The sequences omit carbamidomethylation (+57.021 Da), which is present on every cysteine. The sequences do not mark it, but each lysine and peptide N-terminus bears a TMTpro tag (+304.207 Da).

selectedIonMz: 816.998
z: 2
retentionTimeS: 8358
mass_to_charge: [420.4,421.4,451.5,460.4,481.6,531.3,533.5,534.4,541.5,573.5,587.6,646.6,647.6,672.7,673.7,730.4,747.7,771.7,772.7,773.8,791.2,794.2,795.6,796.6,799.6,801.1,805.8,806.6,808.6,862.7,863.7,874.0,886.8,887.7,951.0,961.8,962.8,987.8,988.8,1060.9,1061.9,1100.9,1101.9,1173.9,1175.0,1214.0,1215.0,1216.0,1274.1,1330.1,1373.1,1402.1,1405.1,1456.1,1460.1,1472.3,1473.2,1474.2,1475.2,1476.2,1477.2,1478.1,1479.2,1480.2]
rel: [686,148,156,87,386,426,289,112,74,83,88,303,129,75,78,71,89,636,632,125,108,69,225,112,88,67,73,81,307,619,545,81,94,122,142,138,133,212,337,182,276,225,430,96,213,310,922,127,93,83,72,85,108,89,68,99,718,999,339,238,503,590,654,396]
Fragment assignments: b1 (420.4), b1 iso1 (421.4), y4 (460.4), b2 (533.5), b2 iso1 (534.4), y5 (573.5), b3 (646.6), b3 iso1 (647.6), y6 (672.7), b4 (747.7), y7 (771.7), b5 (862.7), y8 (886.8), b6 (961.8), y9 (987.8), b7 (1060.9), y10 (1100.9), b8 (1173.9), y11 (1214.0)
Assignment: DILTDVVIVVSR (almost certain, 99%)
Chemical formula: C67[13C]7H130N16[15N]2O22 | Theoretical neutral mass: 1631.9783 Da | Explained intensity: 28% | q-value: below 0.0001 | Protein: B-cell lymphoma 6 protein (BCL6, P41182) | Species: Homo sapiens | Precursor neutral mass: 1631.981 Da

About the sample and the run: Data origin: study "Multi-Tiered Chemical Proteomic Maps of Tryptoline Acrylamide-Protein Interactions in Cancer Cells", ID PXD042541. The specimen is from Homo sapiens. Sample conditions: strain: Ramos; material: cells. Digestion of the proteins employed trypsin. Fragmentation used: CID. Fragment masses are of low resolution, good to about 0.5 m/z.